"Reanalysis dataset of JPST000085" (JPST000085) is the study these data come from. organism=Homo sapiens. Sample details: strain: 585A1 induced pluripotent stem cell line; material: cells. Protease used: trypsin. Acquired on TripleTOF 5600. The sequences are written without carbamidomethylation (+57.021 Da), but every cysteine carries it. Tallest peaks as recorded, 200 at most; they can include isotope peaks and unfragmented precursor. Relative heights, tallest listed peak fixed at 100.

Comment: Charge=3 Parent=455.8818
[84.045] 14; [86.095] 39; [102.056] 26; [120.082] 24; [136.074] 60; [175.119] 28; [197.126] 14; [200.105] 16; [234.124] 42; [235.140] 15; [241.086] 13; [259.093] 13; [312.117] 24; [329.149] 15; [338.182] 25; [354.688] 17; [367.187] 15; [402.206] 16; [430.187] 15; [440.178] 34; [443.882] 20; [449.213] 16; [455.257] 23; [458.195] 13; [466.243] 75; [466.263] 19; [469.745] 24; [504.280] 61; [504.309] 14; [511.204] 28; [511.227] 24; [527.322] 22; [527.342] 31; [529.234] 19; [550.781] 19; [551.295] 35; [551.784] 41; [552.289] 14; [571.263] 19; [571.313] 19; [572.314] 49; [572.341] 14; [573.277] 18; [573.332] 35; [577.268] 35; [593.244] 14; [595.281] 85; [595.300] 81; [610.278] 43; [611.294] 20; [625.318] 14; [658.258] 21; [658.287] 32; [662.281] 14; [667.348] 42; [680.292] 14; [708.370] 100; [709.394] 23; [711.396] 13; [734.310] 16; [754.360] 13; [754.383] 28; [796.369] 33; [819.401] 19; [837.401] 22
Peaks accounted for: {"175.119": "y_1", "338.182": "y_2", "466.243": "y_3", "595.281": "y_4", "708.370": "y_5", "354.688": "y_5(2+)", "837.401": "y_6", "259.093": "b_2", "458.195": "b_4", "529.234": "b_5", "658.258": "b_6", "449.213": "y_3-17", "577.268": "y_4-18", "819.401": "y_6-18", "610.278": "y_10-17(2+)", "241.086": "b_2-18", "312.117": "b_3-18", "440.178": "b_4-18", "102.056": "a_1", "200.105": "internal AQ", "329.149": "internal EAQ", "84.045": "immonium E-18", "86.095": "immonium L/I", "136.074": "immonium Y"}
Peptide: EEAQAEIEQYR, 0.99
Molecular formula: C57H88N16O23
Calculated monoisotopic mass: 1364.6208 Da
Precursor error: +2.0 ppm
Intensity explained: 43%
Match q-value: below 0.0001
From protein: V-type proton ATPase subunit G 1 (ATP6V1G1, O75348)
Protein positions: 38-48
Residues whose order the peaks leave open: A3-Q4